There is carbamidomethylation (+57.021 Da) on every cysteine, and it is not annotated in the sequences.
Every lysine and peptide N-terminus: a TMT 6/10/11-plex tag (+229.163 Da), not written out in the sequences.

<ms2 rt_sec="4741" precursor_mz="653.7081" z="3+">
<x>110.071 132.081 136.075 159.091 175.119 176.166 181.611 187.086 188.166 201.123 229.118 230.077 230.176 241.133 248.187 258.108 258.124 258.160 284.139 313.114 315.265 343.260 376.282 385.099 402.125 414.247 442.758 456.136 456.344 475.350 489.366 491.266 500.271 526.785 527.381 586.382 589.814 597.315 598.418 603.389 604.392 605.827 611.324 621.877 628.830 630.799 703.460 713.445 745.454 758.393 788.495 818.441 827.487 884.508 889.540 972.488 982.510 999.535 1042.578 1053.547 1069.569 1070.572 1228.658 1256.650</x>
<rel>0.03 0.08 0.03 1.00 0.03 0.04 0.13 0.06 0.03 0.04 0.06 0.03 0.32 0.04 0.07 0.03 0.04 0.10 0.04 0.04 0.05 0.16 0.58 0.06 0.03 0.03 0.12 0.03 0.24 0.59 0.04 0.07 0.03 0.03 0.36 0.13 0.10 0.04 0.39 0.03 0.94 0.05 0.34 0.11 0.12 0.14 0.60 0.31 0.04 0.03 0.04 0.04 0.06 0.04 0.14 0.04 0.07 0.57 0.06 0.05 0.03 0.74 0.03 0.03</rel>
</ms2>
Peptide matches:
  IIAADNGDAWVEVK, probability 99%
Mods: only the fixed ones; Precursor mass error: +7.4 ppm; Cleavages seen: 13 of 13; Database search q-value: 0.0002; Protein match: Chaperone protein DnaK (dnaK, P0A6Z0); Measured neutral mass: 1958.102 Da; Stretches of unproven order: none
Assigned peaks: {"159.09": "Imm-W", "201.12": "internal-VE-CO", "229.12": "internal-VE", "230.08": "internal-DN", "258.11": "internal-AAD", "258.12": "internal-AW", "315.27": "a1", "343.26": "b1", "376.28": "y1", "402.13": "internal-DNGD", "456.34": "b2", "475.35": "y2", "527.38": "b3", "586.38": "y3-H2O", "598.42": "b4", "604.39": "y3", "703.46": "y4", "713.45": "b5", "827.49": "b6", "884.51": "b7", "889.54": "y5", "982.51": "b8-NH3", "999.54": "b8", "1042.58": "a9", "1053.55": "b9-NH3", "1070.57": "b9", "1228.66": "y9-H2O", "1256.65": "b10"}

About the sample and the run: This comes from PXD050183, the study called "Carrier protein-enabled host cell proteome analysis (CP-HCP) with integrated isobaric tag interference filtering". The sample is from Escherichia coli. Sample conditions: strain: DH5-alpha; material: cell lysate digest; medium: LB broth. The digestion used trypsin. MS/MS on Orbitrap Fusion, fragmentation by HCD.